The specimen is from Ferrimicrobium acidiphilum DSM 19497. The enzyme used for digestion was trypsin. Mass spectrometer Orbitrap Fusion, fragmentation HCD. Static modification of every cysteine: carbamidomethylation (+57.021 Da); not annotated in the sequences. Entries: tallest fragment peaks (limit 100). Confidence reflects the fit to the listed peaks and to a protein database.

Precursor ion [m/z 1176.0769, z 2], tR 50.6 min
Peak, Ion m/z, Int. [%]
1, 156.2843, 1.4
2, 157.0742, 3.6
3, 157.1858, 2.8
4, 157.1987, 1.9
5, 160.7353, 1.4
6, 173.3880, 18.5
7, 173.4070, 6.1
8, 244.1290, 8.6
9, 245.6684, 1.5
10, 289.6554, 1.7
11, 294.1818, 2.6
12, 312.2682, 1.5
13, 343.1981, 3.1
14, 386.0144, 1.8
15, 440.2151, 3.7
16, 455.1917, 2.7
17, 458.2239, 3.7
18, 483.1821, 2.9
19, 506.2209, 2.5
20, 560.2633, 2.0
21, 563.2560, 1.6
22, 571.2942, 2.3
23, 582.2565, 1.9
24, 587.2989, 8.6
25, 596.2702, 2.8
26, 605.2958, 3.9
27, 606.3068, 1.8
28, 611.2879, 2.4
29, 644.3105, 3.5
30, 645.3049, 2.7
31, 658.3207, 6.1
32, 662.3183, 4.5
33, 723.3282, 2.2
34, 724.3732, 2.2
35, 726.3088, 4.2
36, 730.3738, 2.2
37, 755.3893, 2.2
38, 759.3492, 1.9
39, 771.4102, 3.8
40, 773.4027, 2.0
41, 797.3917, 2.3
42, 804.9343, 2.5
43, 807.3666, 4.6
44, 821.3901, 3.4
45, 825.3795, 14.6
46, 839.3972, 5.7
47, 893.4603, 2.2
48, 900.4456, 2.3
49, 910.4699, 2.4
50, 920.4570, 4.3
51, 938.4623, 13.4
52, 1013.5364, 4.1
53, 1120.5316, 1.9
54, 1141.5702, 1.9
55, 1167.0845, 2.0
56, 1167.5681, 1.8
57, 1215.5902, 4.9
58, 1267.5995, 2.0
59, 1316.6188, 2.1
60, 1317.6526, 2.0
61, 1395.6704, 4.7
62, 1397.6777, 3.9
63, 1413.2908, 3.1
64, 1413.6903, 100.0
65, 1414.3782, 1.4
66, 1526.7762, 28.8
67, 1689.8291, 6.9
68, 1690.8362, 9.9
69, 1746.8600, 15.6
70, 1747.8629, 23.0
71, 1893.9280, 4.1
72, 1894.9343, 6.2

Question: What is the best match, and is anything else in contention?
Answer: {"SGVVDFGYLPTSDLQ[Deamidated]LSNYFK": 0.99}

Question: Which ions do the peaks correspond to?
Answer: 294.1818 is y2, 571.2942 is y4, 658.3207 is y5, 771.4102 is y6, 900.4456 is y7, 1013.5364 is y8, 1215.5902 is y10, 1413.6903 is y12, 1526.7762 is y13, 1689.8291 is y14, 1746.8600 is y15, 1893.9280 is y16, 244.1290 is b3, 343.1981 is b4, 458.2239 is b5, 605.2958 is b6, 662.3183 is b7, 825.3795 is b8, 938.4623 is b9, 1894.9343 is b18, 1395.6704 is y12-18, 755.3893 is y13-17^2+, 440.2151 is b5-18, 644.3105 is b7-18, 807.3666 is b8-18, 920.4570 is b9-18, 910.4699 is a9, 1167.0845 is precursor-18^2+, 1167.5681 is precursor-17^2+, 1690.8362 is y14 isotope, 1747.8629 is y15 isotope

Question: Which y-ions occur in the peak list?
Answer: y2, y4, y5, y6, y7, y8, y10, y12, y13, y14, y15 and y16.